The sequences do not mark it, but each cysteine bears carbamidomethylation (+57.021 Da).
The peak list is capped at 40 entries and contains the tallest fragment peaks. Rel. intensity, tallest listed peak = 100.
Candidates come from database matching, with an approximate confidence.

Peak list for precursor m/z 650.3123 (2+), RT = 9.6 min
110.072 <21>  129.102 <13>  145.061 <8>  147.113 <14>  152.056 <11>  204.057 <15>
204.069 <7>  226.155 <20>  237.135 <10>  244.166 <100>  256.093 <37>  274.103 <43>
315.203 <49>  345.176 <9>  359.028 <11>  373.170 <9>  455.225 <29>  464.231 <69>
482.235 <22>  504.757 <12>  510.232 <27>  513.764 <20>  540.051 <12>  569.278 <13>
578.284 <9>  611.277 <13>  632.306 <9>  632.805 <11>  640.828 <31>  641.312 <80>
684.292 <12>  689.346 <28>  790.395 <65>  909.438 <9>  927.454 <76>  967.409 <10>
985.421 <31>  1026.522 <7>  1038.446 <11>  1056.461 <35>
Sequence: GSEVHTTSADAPK (confidence 0.99)
Modifications: none; Calculated monoisotopic mass: 1298.6103 Da; Error: -0.2 ppm; Backbone bonds with an ion: 8 of 12; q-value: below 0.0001; Protein: Zinc finger protein 516 (ZNF516, Q92618); Neutral mass: 1298.610 Da; Order not shown by the fragments: G1-S2, T7-D10
Explained peaks:
  147.11 y1
  244.17 y2
  315.20 y3
  689.35 y7
  345.18 y7^2
  790.40 y8
  927.45 y9
  464.23 y9^2
  1026.52 y10
  513.76 y10^2
  578.28 y11^2
  145.06 b2
  274.10 b3
  373.17 b4
  510.23 b5
  611.28 b6
  985.42 b10
  1056.46 b11
  129.10 y1-18
  226.16 y2-18
  909.44 y9-18
  455.23 y9-18^2
  504.76 y10-18^2
  569.28 y11-18^2
  256.09 b3-18
  967.41 b10-18
  1038.45 b11-18
  482.24 a5
  641.31 parent-18^2
  237.14 int(VH)
  110.07 immonium H

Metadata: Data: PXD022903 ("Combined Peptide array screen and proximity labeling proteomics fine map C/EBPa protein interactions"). Species sampled: Homo sapiens. Recorded for this sample: strain: NB4; material: cells; extract: neutravidin pulldown of biotinylated proteins; method: BioID, label-free DDA, Q Exactive HF-X. Cleavage enzyme: trypsin. Acquired with HCD fragmentation.